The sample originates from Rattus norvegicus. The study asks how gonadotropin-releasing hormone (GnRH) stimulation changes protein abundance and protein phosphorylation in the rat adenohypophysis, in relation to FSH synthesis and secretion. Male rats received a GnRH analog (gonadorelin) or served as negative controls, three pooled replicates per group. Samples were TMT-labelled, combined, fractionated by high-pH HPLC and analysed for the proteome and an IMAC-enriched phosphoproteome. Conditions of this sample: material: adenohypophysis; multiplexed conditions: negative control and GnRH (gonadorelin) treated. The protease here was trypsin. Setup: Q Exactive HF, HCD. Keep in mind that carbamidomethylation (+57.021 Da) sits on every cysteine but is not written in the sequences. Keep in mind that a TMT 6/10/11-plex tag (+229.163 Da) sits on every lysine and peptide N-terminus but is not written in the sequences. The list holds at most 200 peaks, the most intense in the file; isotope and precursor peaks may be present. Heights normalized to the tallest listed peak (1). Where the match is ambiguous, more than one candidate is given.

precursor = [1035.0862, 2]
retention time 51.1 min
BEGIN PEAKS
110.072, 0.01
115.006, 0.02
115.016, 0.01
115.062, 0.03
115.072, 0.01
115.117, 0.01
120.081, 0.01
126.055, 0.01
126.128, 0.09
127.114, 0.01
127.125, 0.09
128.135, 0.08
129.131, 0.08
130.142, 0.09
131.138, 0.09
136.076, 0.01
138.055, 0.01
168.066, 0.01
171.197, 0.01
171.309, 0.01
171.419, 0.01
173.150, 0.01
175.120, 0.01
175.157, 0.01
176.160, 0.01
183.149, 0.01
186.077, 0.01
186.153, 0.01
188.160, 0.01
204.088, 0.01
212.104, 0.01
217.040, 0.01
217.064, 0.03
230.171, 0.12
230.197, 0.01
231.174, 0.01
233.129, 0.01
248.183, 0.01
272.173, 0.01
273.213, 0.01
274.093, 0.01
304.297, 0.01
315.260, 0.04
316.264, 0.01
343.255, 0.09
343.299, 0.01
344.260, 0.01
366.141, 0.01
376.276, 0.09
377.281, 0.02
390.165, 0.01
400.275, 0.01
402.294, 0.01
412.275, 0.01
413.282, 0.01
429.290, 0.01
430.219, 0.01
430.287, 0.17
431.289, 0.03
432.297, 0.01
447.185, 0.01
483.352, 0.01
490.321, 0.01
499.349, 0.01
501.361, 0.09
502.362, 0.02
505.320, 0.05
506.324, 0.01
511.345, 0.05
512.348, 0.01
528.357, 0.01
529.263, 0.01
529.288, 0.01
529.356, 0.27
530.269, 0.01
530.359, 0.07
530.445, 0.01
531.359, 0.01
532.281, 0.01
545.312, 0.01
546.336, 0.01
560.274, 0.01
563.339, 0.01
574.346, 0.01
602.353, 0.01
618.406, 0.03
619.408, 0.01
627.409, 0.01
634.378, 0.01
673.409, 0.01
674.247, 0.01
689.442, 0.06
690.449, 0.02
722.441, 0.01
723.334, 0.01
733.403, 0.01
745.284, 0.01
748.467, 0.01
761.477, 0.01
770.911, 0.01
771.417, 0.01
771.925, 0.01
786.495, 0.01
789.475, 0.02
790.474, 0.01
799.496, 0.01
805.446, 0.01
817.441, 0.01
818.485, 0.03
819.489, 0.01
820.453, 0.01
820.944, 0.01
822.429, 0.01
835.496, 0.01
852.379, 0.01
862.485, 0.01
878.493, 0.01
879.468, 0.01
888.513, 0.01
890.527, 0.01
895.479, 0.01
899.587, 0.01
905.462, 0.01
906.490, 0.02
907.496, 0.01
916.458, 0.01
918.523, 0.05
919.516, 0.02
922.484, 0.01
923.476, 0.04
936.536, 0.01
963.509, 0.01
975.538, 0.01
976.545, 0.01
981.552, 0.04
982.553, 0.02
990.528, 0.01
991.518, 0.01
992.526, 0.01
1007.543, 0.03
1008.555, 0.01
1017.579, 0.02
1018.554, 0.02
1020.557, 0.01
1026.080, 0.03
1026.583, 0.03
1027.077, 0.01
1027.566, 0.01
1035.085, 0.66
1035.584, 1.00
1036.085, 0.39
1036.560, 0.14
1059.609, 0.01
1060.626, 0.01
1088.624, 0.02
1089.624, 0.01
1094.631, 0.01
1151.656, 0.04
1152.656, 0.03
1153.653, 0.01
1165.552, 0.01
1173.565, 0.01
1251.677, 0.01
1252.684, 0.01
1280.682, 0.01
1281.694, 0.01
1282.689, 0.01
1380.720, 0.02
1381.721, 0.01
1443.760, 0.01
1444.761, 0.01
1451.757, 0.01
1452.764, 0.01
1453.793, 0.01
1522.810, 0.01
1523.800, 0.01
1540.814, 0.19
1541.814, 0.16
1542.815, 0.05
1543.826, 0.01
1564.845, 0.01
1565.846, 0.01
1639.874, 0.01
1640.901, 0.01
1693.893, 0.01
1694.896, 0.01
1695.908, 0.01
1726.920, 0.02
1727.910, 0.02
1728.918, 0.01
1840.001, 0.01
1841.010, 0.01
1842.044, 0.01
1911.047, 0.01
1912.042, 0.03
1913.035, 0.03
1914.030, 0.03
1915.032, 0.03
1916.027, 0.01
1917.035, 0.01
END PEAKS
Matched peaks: y1 +K (376.276), y2 +E (505.320), y3 +L (618.406), y4 +A (689.442), y5 +E (818.485), y6 +Y (981.552), y7 +L (1094.631), y8 +G (1151.656), y9 +E (1280.682), y10 +Y (1443.760), y11 +P (1540.814), y11++ (770.911), y12 +V (1639.874), y12++ (820.453), y13 +S (1726.920), b1 +L (343.255), b2 +S (430.287), b3 +V (529.356), b5 +PY (789.475), b6 +E (918.523), b7 +G (975.538), b8 +L (1088.624), b9 +Y (1251.677), b10 +E (1380.720), b11 +A (1451.757), b12 +L (1564.845), b13 +E (1693.893), y11-H2O (1522.810), y11-NH3 (1523.800), b2-H2O (412.275), b3-H2O (511.345), a1 (315.260), a2 (402.294), a3 (501.361), a5 (761.477), a6 (890.527), a8 (1060.626), precursor-H2O++ (1026.080), precursor++ (1035.085), internal PYE (390.165), internal PYEG (447.185), internal PYEGL (560.274), internal PYEGLY (723.334), Y immonium (136.076), intact tag (230.171), tag reporter (126.128), tag reporter (127.125), tag reporter (128.135), tag reporter (129.131), tag reporter (130.142), tag reporter (131.138), intact tag iso1 (231.174), a1 iso1 (316.264), b1 iso1 (344.260), y1 iso1 (377.281), b2-H2O iso1 (413.282), b2 iso1 (431.289), b2 iso2 (432.297), a3 iso1 (502.362), y2 iso1 (506.324), b3-H2O iso1 (512.348), b3 iso1 (530.359), b3 iso2 (531.359), y3 iso1 (619.408), y4 iso1 (690.449), y11++ iso1 (771.417), y11++ iso2 (771.925), b5 iso1 (790.474), y5 iso1 (819.489), b7 iso1 (976.545), y6 iso1 (982.553), precursor-H2O++ iso1 (1026.583), precursor-H2O++ iso2 (1027.077), precursor++ iso1 (1035.584), precursor++ iso2 (1036.085), b8 iso1 (1089.624), y8 iso1 (1152.656), y8 iso2 (1153.653), b9 iso1 (1252.684), y9 iso1 (1281.694), y9 iso2 (1282.689), b10 iso1 (1381.721), y10 iso1 (1444.761), b11 iso1 (1452.764), y11 iso1 (1541.814), y11 iso2 (1542.815), y11 iso3 (1543.826), b12 iso1 (1565.846), b13 iso1 (1694.896), b13 iso2 (1695.908), y13 iso1 (1727.910), y13 iso2 (1728.918)
Ranking:
1) LSVPYEGLYEALEK: very strong
PTMs: only the fixed ones | Error: +3.9 ppm | Matched intensity: 82% | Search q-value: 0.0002 | Protein: Neuroendocrine convertase 1 (Pcsk1, P28840) | Residues: 692-705 | Measured neutral mass: 2068.158 Da | Order taken from the database: none